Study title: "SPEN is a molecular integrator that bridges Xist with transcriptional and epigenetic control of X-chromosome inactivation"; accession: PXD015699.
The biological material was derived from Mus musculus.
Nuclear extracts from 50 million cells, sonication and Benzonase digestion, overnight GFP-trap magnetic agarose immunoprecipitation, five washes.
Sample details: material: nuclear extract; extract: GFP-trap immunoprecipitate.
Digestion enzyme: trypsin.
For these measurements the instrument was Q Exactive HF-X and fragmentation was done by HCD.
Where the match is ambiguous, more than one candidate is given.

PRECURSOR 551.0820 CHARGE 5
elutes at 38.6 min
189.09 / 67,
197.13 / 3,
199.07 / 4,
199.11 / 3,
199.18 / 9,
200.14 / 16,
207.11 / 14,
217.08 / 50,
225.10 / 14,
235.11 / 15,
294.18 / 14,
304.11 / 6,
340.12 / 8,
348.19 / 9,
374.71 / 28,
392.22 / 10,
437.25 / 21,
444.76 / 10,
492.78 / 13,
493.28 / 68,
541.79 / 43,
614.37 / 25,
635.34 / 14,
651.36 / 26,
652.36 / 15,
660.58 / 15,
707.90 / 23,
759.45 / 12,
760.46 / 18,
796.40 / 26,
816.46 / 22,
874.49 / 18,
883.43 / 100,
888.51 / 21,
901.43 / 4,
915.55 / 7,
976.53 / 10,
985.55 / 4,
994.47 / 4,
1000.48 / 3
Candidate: IDSHPSPSHSSTVKDSLIDLKDSSAK, probability 0.60
Neutral mass: 2750.374 Da
Marked peaks: 200.14 is y2-H2O; 374.71 is y7²⁺; 392.22 is y4; 635.34 is y6; 976.53 is y9